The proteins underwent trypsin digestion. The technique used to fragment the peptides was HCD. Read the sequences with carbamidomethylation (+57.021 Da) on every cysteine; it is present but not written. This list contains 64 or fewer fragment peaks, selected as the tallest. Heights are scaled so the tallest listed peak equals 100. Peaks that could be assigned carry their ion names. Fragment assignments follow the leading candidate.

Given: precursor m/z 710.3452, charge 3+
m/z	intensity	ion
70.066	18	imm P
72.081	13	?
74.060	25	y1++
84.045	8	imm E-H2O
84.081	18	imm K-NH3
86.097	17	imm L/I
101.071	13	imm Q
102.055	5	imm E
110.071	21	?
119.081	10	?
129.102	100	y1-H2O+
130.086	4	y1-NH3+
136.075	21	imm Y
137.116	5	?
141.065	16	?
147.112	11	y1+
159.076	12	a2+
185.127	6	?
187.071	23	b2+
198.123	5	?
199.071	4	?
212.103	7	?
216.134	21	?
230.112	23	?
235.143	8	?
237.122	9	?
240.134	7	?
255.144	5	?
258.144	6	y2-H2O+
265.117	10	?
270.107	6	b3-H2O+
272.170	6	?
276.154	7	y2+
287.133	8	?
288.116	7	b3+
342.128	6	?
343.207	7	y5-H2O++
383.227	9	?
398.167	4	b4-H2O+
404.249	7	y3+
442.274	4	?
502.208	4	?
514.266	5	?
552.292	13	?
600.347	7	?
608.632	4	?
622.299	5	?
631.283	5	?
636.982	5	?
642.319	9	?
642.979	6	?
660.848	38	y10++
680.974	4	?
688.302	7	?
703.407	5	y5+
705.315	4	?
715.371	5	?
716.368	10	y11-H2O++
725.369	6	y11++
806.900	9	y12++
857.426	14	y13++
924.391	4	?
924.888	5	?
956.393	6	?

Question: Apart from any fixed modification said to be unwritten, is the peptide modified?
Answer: Yes, it is modified: deamidation on Q7.

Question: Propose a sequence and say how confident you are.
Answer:
* ADTQTYQ(deam)PYNKDWIKEK - 0.98

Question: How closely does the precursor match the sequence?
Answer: The theoretical m/z is 710.3444, which gives an error of +1.2 ppm.

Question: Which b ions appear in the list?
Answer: b2 and b3.

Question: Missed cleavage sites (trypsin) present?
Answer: The number of missed sites is 2: after K11 and K15.

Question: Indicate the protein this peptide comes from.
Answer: Enhancer of rudimentary homolog (ERH, P84090), residues 74 to 90.